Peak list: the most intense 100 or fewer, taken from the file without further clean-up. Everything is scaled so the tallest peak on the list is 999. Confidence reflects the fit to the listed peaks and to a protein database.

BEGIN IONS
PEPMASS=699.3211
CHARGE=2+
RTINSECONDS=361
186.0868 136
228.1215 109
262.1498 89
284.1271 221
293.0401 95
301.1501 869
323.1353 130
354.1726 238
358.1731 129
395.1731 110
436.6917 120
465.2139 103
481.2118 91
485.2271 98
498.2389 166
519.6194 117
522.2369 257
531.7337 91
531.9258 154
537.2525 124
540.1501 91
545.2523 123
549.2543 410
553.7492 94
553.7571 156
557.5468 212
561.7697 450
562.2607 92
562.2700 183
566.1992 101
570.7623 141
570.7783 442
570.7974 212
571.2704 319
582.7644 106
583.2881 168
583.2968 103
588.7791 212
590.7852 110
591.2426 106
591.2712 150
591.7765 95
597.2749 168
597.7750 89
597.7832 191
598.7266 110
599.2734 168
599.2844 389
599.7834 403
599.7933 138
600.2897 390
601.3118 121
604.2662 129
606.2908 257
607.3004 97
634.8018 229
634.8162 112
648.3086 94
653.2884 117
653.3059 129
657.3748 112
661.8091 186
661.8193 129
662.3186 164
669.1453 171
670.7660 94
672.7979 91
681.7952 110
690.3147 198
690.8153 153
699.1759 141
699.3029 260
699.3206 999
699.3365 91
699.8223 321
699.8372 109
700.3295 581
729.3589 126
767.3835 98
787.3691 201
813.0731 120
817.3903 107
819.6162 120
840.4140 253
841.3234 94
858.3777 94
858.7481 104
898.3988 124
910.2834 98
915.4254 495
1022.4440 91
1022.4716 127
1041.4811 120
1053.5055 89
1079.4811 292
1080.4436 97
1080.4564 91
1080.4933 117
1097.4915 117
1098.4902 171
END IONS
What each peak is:
301.15 → y3
358.17 → y4
787.37 → y8
915.43 → y10
522.24 → y11²⁺
570.78 → y12²⁺
599.28 → y13²⁺
634.80 → y14²⁺
767.38 → b8
1097.49 → b12
549.25 → b12²⁺
597.78 → b13²⁺
661.81 → b14²⁺
186.09 → y2-H2O
284.13 → y3-NH3
898.40 → y10-NH3
561.77 → y12-H2O²⁺
562.26 → y12-NH3²⁺
465.21 → b5-H2O
1022.47 → b11-H2O
1079.48 → b12-H2O
1080.46 → b12-NH3
588.78 → b13-H2O²⁺
653.29 → b14-NH3²⁺
690.31 → precursor-H2O²⁺
699.32 → precursor²⁺
562.27 → y12-H2O²⁺ isotope
599.78 → y13²⁺ isotope
600.29 → y13²⁺ 2nd isotope
690.82 → precursor-H2O²⁺ isotope
699.82 → precursor²⁺ isotope
1080.49 → b12-H2O isotope
Possible peptides: {"EAGPQGARGSEGPQG": 0.99}
PTMs: none; Formula: C55H88N20O23; Error: -3.9 ppm; Matched intensity: 48%; Bond coverage: 11 of 14; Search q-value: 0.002; From protein: Collagen alpha-1(I) chain (Col1a1, P11087); Location: 343-357; Species: Mus musculus; Precursor neutral mass: 1396.628 Da; Residues whose order the peaks leave open: G6-A7, G9-E11

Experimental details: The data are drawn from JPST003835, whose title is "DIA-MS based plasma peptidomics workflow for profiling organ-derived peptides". Sample: Mus musculus. Experimental condition: material: plasma; extract: endogenous peptide extract. Sample preparation did not include digestion with a protease. Acquisition instrument: timsTOF HT.